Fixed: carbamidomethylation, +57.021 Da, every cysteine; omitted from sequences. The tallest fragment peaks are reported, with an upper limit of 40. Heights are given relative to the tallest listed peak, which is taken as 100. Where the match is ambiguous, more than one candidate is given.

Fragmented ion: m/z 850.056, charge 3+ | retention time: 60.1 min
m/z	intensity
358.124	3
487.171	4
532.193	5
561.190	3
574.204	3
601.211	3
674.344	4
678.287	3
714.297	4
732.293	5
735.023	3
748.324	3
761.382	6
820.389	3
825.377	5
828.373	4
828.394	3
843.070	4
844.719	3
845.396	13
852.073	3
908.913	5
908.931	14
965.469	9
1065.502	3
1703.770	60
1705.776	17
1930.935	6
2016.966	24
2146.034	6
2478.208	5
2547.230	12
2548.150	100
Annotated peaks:
1703.770  y15
908.931  y16 2+ +L
965.469  y17 2+ +L
2016.966  y18 +S
2146.034  y19 +E
532.193  b5
732.293  b7 +SL
845.396  b8 +L
601.211  b6-H2O
714.297  b7-H2O
2548.150  p
Top candidate: ASDEESLLPIDEHIEEGHDAEGR
Certainty: 60%
Observed mass: 2547.146 Da

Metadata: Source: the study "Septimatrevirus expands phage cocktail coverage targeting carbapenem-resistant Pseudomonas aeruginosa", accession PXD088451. Protein cleavage by trypsin. For these measurements the instrument was timsTOF HT.